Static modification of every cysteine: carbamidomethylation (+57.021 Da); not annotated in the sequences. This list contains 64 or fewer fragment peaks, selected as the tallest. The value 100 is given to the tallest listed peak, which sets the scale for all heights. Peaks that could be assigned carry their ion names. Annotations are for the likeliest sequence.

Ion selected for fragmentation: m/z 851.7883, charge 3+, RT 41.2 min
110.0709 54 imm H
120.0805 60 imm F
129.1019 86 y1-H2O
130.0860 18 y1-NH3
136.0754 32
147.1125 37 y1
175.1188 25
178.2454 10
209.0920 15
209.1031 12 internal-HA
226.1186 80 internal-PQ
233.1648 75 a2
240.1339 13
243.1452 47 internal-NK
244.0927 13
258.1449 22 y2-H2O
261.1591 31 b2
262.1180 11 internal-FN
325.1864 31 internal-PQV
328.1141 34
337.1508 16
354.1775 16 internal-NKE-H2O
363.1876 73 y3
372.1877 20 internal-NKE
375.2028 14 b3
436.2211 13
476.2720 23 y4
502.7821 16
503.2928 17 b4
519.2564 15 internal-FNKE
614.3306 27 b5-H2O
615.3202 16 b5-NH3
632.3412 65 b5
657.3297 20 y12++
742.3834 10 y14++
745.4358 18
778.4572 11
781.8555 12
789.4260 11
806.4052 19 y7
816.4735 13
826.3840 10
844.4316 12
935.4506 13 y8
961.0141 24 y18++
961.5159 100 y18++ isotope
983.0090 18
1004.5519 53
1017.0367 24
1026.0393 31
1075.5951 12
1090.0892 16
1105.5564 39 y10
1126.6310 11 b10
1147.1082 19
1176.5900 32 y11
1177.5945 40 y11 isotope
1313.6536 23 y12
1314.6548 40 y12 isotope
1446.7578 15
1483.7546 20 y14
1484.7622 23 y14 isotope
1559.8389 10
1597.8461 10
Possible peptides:
* LFNKEPQVLGIHAGLECGLISEK isolated at M+1 (confidence 85%)
Mods: only the fixed ones | Formula: C114H186N30O34S | Calculated monoisotopic mass: 2551.3468 Da | Share of listed intensity explained: 72%

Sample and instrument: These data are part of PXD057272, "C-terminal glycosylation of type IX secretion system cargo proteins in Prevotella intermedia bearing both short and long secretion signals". Origin (species): Prevotella intermedia ATCC 25611 = DSM 20706. Enzyme used for proteolysis: trypsin. The instrument used was Orbitrap Fusion Lumos.